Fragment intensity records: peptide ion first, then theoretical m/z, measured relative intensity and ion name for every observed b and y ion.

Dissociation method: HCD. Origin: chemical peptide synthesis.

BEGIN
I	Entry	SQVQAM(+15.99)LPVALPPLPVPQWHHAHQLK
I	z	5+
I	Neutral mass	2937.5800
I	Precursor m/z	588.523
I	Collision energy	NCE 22
m/z | relative abundance | Annotation
216.098 | 53 | b2
315.166 | 21 | b3
427.892 | 35 | y10^3
443.225 | 10 | b4
493.265 | 253 | y12^3
514.262 | 42 | b5
525.314 | 6 | y4
563.311 | 14 | y14^3
595.662 | 342 | y15^3
633.356 | 21 | y16^3
641.334 | 426 | y10^2
661.297 | 152 | b6
690.868 | 24 | y11^2
722.409 | 150 | y19^3
733.410 | 8 | y6
739.394 | 1000 | y12^2
774.381 | 80 | b7
795.936 | 30 | y13^2
844.463 | 68 | y14^2
892.989 | 190 | y15^2
931.499 | 6 | b25^3
949.531 | 15 | y16^2
970.503 | 9 | b9
985.050 | 8 | y17^2
1041.540 | 62 | b10
1154.624 | 63 | b11
END

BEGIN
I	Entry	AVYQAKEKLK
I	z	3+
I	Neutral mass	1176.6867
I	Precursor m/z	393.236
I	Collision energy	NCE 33
m/z | relative abundance | Annotation
147.113 | 403 | y1
171.113 | 284 | b2
260.197 | 215 | y2
323.218 | 14 | y5^2
358.737 | 51 | y6^2
388.292 | 206 | y3
422.766 | 138 | y7^2
462.235 | 21 | b4
504.298 | 780 | y8^2
517.334 | 261 | y4
553.832 | 101 | y9^2
645.429 | 262 | y5
716.466 | 1000 | y6
844.525 | 193 | y7
1007.588 | 32 | y8
END

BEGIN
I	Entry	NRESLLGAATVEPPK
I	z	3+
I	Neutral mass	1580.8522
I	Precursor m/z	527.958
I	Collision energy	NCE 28
m/z | relative abundance | Annotation
147.113 | 269 | y1
171.113 | 110 | y3^2
244.166 | 196 | y2
335.692 | 44 | y6^2
341.218 | 867 | y3
357.201 | 84 | b6^2
385.711 | 117 | b7^2
421.230 | 126 | b8^2
456.749 | 65 | b9^2
470.261 | 279 | y4
487.226 | 113 | b4
507.272 | 153 | b10^2
569.329 | 378 | y5
600.310 | 1000 | b5
621.328 | 72 | b12^2
669.854 | 55 | b13^2
670.377 | 695 | y6
713.394 | 469 | b6
741.414 | 529 | y7
770.416 | 534 | b7
812.451 | 164 | y8
841.453 | 330 | b8
869.473 | 493 | y9
912.490 | 146 | b9
1013.537 | 51 | b10
END

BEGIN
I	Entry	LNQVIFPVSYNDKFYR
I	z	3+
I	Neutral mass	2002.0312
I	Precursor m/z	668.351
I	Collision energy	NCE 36
m/z | relative abundance | Annotation
175.119 | 309 | y1
228.134 | 335 | b2
338.182 | 57 | y2
356.193 | 198 | b3
485.251 | 51 | y3
546.759 | 85 | y8^2
613.346 | 276 | y4
644.820 | 483 | y10^2
718.354 | 158 | y11^2
824.430 | 78 | y13^2
998.567 | 1000 | b9
1005.479 | 196 | y7
1092.511 | 497 | y8
1191.579 | 201 | y9
1288.632 | 424 | y10
END

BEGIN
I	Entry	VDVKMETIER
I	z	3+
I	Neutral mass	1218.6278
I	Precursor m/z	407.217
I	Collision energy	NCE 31
m/z | relative abundance | Annotation
175.119 | 255 | y1
215.103 | 85 | b2
304.162 | 113 | y2
417.246 | 114 | y3
453.739 | 311 | y7^2
503.273 | 99 | y8^2
518.293 | 212 | y4
560.787 | 101 | y9^2
647.336 | 422 | y5
778.376 | 1000 | y6
906.471 | 230 | y7
END

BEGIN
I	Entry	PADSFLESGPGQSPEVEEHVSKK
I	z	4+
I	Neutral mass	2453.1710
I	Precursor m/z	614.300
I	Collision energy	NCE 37
m/z | relative abundance | Annotation
147.113 | 258 | y1
169.097 | 192 | b2
275.208 | 108 | y2
284.124 | 1000 | b3
299.687 | 47 | y5^2
362.240 | 369 | y3
364.208 | 46 | y6^2
371.156 | 401 | b4
394.544 | 47 | y10^3
428.730 | 35 | y7^2
461.308 | 164 | y4
478.264 | 47 | y8^2
517.599 | 332 | y14^3
518.225 | 774 | b5
536.606 | 30 | y15^3
542.785 | 45 | y9^2
591.312 | 510 | y10^2
598.367 | 235 | y5
631.309 | 398 | b6
634.828 | 388 | y11^2
695.348 | 68 | y19^3
698.857 | 51 | y12^2
760.351 | 107 | b7
775.894 | 347 | y14^2
804.405 | 124 | y15^2
847.921 | 65 | y16^2
856.452 | 290 | y7
955.521 | 222 | y8
1084.563 | 64 | y9
1181.616 | 478 | y10
1268.648 | 186 | y11
END

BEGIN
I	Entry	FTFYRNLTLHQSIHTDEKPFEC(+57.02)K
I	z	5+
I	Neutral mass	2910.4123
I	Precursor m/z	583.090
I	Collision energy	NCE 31
m/z | relative abundance | Annotation
147.113 | 317 | y1
249.123 | 465 | b2
270.139 | 44 | y6^3
307.143 | 455 | y2
340.657 | 363 | y5^2
436.186 | 102 | y3
469.226 | 186 | y7^2
471.745 | 57 | b7^2
522.269 | 65 | b8^2
526.740 | 64 | y8^2
577.263 | 297 | y9^2
585.942 | 374 | y14^3
623.637 | 168 | y15^3
645.793 | 159 | y10^2
647.341 | 119 | b10^2
657.319 | 165 | y16^3
680.307 | 1000 | y5
711.370 | 82 | b11^2
733.028 | 75 | y18^3
745.851 | 300 | y12^2
808.402 | 100 | y6
809.880 | 191 | y13^2
878.410 | 186 | y14^2
937.445 | 132 | y7
1052.472 | 107 | y8
END

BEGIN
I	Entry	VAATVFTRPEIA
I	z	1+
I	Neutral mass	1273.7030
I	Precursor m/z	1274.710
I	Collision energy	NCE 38
m/z | relative abundance | Annotation
171.113 | 448 | b2
203.139 | 87 | y2
242.150 | 434 | b3
343.198 | 1000 | b4
429.234 | 461 | y4
442.266 | 281 | b5
585.336 | 205 | y5
589.334 | 77 | b6
686.383 | 112 | y6
833.452 | 105 | y7
846.483 | 455 | b8
932.520 | 92 | y8
1072.579 | 486 | b10
1185.663 | 64 | b11
END

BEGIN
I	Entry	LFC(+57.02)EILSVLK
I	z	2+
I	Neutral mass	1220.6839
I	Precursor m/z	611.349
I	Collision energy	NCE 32
m/z | relative abundance | Annotation
147.113 | 142 | y1
260.197 | 112 | y2
261.160 | 354 | b2
359.265 | 57 | y3
421.190 | 98 | b3
446.297 | 220 | y4
481.273 | 298 | y8^2
550.233 | 95 | b4
554.807 | 215 | y9^2
559.381 | 194 | y5
663.317 | 25 | b5
672.465 | 198 | y6
801.508 | 384 | y7
961.539 | 1000 | y8
1108.607 | 148 | y9
END

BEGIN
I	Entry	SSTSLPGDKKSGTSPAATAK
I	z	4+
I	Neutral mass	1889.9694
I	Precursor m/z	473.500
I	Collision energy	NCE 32
m/z | relative abundance | Annotation
147.113 | 79 | y1
175.071 | 190 | b2
218.150 | 69 | y2
276.119 | 23 | b3
279.666 | 266 | y6^2
319.198 | 86 | y3
323.182 | 36 | y7^2
363.151 | 5 | b4
390.235 | 128 | y4
445.225 | 4 | b14^3
461.272 | 139 | y5
472.588 | 481 | y15^3
509.780 | 25 | y11^2
510.283 | 61 | y16^3
539.293 | 29 | y17^3
558.325 | 273 | y6
572.976 | 44 | y18^3
573.828 | 91 | y12^2
582.295 | 6 | b19^3
601.986 | 12 | y19^3
631.341 | 27 | y13^2
645.357 | 58 | y7
659.852 | 98 | y14^2
708.378 | 1000 | y15^2
746.404 | 14 | y8
764.920 | 78 | y16^2
803.426 | 49 | y9
808.436 | 79 | y17^2
890.458 | 124 | y10
1001.526 | 4 | b10
1018.553 | 48 | y11
1146.648 | 5 | y12
END

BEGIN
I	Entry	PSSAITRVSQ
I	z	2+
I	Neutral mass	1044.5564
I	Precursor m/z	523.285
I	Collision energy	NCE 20
m/z | relative abundance | Annotation
147.076 | 439 | y1
185.092 | 114 | b2
234.108 | 869 | y2
272.124 | 44 | b3
333.177 | 65 | y3
343.161 | 144 | b4
357.201 | 36 | b7^2
406.735 | 118 | b8^2
450.251 | 242 | b9^2
456.245 | 106 | b5
489.278 | 33 | y4
590.326 | 190 | y5
703.410 | 171 | y6
713.394 | 201 | b7
774.447 | 88 | y7
812.462 | 1000 | b8
861.479 | 205 | y8
899.495 | 536 | b9
948.511 | 112 | y9
END

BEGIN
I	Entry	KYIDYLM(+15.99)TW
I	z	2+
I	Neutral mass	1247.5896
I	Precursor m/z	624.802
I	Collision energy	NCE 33
m/z | relative abundance | Annotation
205.097 | 813 | y1
292.166 | 116 | b2
306.145 | 1000 | y2
398.716 | 32 | b6^2
405.250 | 300 | b3
453.180 | 106 | y3
472.233 | 45 | b7^2
520.277 | 260 | b4
522.757 | 17 | b8^2
566.264 | 29 | y4
683.340 | 448 | b5
729.328 | 6 | y5
796.424 | 580 | b6
943.459 | 187 | b7
1044.507 | 102 | b8
END